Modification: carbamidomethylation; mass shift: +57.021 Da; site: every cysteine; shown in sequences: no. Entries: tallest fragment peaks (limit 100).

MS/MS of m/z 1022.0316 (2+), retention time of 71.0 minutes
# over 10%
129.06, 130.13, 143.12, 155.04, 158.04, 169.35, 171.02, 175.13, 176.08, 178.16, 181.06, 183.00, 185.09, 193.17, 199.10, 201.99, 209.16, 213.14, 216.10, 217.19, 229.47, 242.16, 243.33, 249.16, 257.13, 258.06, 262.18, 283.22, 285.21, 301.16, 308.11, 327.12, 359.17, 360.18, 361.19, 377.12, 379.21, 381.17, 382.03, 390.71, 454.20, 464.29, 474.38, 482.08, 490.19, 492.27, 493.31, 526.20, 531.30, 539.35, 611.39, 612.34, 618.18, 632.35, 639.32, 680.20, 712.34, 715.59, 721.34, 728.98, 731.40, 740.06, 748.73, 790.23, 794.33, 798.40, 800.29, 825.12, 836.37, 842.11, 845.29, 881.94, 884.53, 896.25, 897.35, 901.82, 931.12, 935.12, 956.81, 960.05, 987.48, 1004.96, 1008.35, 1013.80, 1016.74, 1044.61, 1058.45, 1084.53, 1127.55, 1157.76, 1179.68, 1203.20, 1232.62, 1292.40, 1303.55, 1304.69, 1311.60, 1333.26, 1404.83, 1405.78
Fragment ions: y1 at 175.13, y2 at 361.19, y3 at 474.38, y4 at 611.39, y7 at 987.48, y8 at 1058.45, y11 at 1303.55, y12 at 1404.83, y14++ at 845.29, b2 at 185.09, b3 at 242.16, b5 at 492.27, b6 at 639.32, b9 at 884.53, a5 at 464.29, a7 at 712.34, y4 isotope at 612.34, y12 isotope at 1405.78
Assignment: LAGIHFTGSTATFQHLWR
Estimated probability: 99%
Competing matches: none close
PTMs: none
Precursor error: +0.0 ppm
From protein: L-glutamate gamma-semialdehyde dehydrogenase (rocA, I7GET1)

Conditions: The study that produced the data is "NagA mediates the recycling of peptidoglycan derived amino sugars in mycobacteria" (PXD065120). The specimen is from Mycolicibacterium smegmatis. Sample conditions: material: whole cells; medium: Middlebrook 7H9; time: mid-exponential phase (OD600 0.8); genotype: nagA deletion mutant. Proteins were cut into peptides with trypsin. Acquisition instrument: Orbitrap Fusion. Fragment masses are of low resolution, good to about 0.5 m/z.